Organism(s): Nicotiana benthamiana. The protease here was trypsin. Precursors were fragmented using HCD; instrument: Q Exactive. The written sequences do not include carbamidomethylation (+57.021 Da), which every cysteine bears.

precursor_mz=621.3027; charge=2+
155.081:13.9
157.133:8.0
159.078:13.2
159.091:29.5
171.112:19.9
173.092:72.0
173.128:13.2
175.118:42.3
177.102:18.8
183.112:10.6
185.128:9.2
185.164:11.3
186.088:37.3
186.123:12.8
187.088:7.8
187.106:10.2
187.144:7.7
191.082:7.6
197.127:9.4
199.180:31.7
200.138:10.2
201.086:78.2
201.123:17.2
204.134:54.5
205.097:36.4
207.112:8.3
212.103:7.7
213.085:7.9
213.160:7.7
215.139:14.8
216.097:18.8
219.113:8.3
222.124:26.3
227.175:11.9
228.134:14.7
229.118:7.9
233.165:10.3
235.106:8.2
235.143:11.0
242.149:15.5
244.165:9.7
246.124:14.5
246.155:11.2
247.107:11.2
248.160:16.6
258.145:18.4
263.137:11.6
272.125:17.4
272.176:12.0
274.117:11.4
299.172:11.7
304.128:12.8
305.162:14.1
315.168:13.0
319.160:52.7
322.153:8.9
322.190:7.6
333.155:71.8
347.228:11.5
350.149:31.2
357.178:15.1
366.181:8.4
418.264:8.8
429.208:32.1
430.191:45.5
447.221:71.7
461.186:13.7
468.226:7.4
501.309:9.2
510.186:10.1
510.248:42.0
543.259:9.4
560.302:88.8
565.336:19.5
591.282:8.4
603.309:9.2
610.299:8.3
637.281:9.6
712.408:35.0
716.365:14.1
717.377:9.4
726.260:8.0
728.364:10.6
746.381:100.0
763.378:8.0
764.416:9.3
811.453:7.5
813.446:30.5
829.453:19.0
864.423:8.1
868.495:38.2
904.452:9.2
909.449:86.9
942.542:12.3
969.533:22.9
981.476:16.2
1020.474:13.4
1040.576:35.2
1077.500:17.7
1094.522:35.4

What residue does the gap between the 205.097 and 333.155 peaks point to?
The observed gap, 128.058, agrees with the residue mass of glutamine (Q), 128.059.

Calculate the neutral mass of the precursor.
A neutral mass of 1240.591 Da follows from (m/z − 1.00728) × 2.

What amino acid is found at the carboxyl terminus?
K, that is, lysine.

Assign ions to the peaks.
y2 +GK = 204.134 | y3 +D = 319.160 | y4 +Q = 447.221 | y5 +I = 560.302 | y6 +W = 746.381 | y7 +Y = 909.449 | y9 +GQ = 1094.522 | b2 +FG = 205.097 | b3 +Q = 333.155 | y2-H2O = 186.123 | y2-NH3 = 187.106 | y4-H2O = 429.208 | y4-NH3 = 430.191 | y6-H2O = 728.364 | y8-H2O²⁺ = 510.248 | b2-H2O = 187.088 | a2 = 177.102 | a3 = 305.162 | GQ internal = 186.088 | IQ internal = 242.149 | YW-CO internal = 322.153 | YW internal = 350.149 | IQD internal = 357.178 | W immonium = 159.091

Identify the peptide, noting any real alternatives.
  FGQYWIQDGK (very high)
Further peaks fit a co-eluting peptide: AEATGVFFAVTK [z=2] - b2 = 201.086 | y2 = 248.160 | b3 = 272.125 | y3 = 347.228 | y4 = 418.264 | y5 = 565.336 | y8 = 868.495 | y9 = 969.533 | y10 = 1040.576